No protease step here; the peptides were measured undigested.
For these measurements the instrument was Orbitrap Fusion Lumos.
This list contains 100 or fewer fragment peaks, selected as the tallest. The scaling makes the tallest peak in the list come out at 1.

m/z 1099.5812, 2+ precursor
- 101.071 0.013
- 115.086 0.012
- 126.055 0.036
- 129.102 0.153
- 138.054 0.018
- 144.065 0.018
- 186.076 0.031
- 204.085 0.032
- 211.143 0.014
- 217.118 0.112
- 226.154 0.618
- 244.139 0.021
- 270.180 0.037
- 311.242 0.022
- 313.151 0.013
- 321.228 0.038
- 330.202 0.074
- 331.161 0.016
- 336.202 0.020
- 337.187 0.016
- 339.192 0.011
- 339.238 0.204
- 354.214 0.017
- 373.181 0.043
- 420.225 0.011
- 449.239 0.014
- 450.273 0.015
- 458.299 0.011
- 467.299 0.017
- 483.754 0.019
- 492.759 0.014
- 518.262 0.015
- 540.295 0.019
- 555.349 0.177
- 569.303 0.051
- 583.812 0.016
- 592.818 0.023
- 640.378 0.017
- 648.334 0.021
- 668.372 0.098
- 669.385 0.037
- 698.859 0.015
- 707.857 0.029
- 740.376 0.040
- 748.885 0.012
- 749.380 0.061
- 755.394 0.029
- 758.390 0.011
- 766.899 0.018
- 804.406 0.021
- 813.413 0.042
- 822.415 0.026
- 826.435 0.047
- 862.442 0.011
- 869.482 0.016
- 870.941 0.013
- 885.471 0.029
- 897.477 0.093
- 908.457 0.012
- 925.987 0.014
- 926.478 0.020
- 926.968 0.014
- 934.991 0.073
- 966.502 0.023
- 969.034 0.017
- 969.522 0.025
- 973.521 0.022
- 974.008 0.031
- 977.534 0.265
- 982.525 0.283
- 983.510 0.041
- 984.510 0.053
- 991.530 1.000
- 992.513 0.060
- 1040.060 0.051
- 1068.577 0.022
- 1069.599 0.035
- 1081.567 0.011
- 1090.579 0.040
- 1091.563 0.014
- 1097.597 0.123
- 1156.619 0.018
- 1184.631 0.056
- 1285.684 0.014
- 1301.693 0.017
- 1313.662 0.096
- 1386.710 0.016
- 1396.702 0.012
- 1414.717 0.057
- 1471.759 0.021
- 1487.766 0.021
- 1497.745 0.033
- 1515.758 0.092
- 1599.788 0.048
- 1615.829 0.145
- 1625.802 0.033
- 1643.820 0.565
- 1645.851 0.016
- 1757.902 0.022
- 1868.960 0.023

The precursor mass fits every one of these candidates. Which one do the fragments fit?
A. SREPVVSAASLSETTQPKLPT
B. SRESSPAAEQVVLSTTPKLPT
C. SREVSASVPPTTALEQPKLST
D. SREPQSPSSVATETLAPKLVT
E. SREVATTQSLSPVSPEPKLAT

SREPVVSAASLSETTQPKLPT, labeled A. b and y ions with a match: 29 for A, 13 for B, 4 for C, 3 for D and 3 for E.

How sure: 99%
Assignments: [(217.12, "y2 +PT"), (330.20, "y3 +L"), (458.30, "y4 +K"), (555.35, "y5 +P"), (1301.69, "y12"), (244.14, "b2 +SR"), (373.18, "b3 +E"), (569.30, "b5 +PV"), (668.37, "b6 +V"), (755.39, "b7 +S"), (826.44, "b8 +A"), (897.48, "b9 +A"), (984.51, "b10 +S"), (492.76, "b10++"), (1097.60, "b11 +L"), (1184.63, "b12 +S"), (592.82, "b12++"), (1313.66, "b13 +E"), (1414.72, "b14 +T"), (707.86, "b14++"), (1515.76, "b15 +T"), (758.39, "b15++"), (1643.82, "b16 +Q"), (822.42, "b16++"), (870.94, "b17++ +P"), (1868.96, "b18 +K"), (934.99, "b18++"), (991.53, "b19++ +L"), (1040.06, "b20++ +P"), (969.52, "y19-NH3++"), (966.50, "b10-H2O"), (483.75, "b10-H2O++"), (540.30, "b11-H2O++"), (583.81, "b12-H2O++"), (648.33, "b13-H2O++"), (1396.70, "b14-H2O"), (698.86, "b14-H2O++"), (1497.75, "b15-H2O"), (749.38, "b15-H2O++"), (1625.80, "b16-H2O"), (813.41, "b16-H2O++"), (862.44, "b17-NH3++"), (925.99, "b18-H2O++"), (926.48, "b18-NH3++"), (982.53, "b19-H2O++"), (640.38, "a6"), (869.48, "a9"), (1069.60, "a11"), (1487.77, "a15"), (1615.83, "a16"), (1090.58, "parent-H2O++"), (211.14, "internal LP"), (226.15, "internal PK"), (313.15, "internal TTQ-H2O"), (331.16, "internal TTQ"), (339.24, "internal PKL"), (354.21, "internal QPK"), (467.30, "internal QPKL"), (101.07, "imm Q")]